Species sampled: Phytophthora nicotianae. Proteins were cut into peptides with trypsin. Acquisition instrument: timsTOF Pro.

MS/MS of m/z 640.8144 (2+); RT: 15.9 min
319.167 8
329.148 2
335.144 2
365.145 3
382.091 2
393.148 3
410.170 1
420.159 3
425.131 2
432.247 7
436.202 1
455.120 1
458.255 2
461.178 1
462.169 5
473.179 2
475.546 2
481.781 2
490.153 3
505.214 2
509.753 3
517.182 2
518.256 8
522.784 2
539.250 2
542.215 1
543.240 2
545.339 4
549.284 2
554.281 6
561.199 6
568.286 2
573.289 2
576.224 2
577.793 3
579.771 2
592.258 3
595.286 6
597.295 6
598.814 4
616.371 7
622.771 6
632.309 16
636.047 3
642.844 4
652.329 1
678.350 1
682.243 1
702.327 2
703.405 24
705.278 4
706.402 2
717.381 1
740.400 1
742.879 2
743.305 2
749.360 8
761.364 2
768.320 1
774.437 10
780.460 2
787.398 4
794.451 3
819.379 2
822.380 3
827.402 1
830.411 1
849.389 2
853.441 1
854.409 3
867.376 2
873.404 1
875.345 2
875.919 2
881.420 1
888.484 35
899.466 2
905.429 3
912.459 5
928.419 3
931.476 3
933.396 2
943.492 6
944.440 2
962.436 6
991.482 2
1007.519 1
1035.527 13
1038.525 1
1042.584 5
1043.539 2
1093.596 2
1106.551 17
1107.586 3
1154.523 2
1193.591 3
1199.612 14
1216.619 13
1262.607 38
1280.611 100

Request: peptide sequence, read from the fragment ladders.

Neutral precursor mass: 1279.614 Da, from m/z 640.8144 at charge 2+.

y series, C-terminal residue first, counted from water plus a proton (19.018):
y? 319.167: +300.149 = an unresolved gap
y? 432.247: +113.080 = L/I
y? 545.339: +113.092 = L/I
y? 616.371: +71.032 = A
y? 703.405: +87.034 = S
y? 774.437: +71.032 = A
y? 888.484: +114.047 = N
y? 1035.527: +147.043 = M(+15.99)
y? 1106.551: +71.024 = A
y? 1193.591: +87.040 = S
End of the y ladder to MH+: 87.03 = S

b series read N-terminus first; origin at a proton (1.007):
b? 393.148: +392.141 = an unresolved gap
b? 849.389: +456.241 = an unresolved gap

So far the sequence reads SSAM[Oxidation]NASALL<300.149>, with masses in place of the unread parts. L = Leu or Ile.

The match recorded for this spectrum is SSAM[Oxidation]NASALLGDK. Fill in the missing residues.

300.149 = GDK (calculated 300.143)
The whole peptide comes to 1279.608 Da, against 1279.614 measured.

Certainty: 99%
Matched peaks:
y3	319.167
b4-CH4SO	329.148
b4	393.148
internal-SAM[Oxidation]N	420.159
y4	432.247
b5-NH3	490.153
y10-NH3^2+	509.753
y10^2+	518.256
y5	545.339
b6-NH3	561.199
y12^2+	597.295
y6	616.371
precursor-NH3^2+	632.309
y7	703.405
y8	774.437
b9	849.389
y9	888.484
b10-H2O	944.440
y10	1035.527
y11	1106.551
y12	1193.591